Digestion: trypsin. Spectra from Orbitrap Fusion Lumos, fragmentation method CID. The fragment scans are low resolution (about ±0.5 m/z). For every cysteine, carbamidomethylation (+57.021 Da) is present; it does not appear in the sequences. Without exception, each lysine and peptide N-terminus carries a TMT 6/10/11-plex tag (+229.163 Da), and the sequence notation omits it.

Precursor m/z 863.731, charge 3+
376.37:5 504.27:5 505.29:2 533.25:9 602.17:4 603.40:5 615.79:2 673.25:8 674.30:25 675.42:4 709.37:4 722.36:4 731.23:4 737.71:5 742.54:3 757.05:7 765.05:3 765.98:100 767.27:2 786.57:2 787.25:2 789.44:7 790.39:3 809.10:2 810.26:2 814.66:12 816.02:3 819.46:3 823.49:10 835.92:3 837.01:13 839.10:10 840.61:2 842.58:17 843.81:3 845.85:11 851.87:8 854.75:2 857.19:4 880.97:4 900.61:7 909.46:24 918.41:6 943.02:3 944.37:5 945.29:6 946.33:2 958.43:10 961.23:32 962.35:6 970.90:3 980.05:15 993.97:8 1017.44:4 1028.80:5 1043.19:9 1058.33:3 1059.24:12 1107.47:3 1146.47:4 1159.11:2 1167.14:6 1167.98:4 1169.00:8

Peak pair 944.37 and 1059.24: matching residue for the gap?
The spacing of 114.87 matches aspartate (D), whose residue mass is 115.03.

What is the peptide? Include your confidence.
{"GMDS[+79.9663]EDDLRDEVEDAVQK": "near certain"}

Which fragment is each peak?
376.37 y1, 504.27 y2, 533.25 b3, 602.17 b4-H3PO4, 603.40 y3, 615.79 b9-H3PO4++, 673.25 b10-H3PO4++, 674.30 y4, 675.42 y4 M+1, 709.37 y10++, 722.36 b10++, 731.23 b5-H3PO4, 737.71 b11-H3PO4++, 765.98 y11++, 789.44 y5, 790.39 y5 M+1, 814.66 y12-H2O++, 823.49 y12++, 851.87 b13-H3PO4++, 880.97 y13++, 909.46 b14-H3PO4++, 918.41 y6, 944.37 b6, 958.43 b14++, 961.23 b7-H3PO4, 962.35 b7-H3PO4 M+1, 980.05 y15-H3PO4++, 1017.44 y7, 1043.19 b16++, 1058.33 b17-H3PO4++, 1059.24 b7, 1107.47 b17++, 1146.47 y8

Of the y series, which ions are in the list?
y1, y2, y3, y4, y5, y6, y7, y8, y10, y11, y12 and y13.

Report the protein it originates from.
OTU domain-containing protein 3 (OTUD3, Q5T2D3), residues 221 to 238.

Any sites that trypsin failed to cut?
Cleavage did not occur after R9; the total is 1.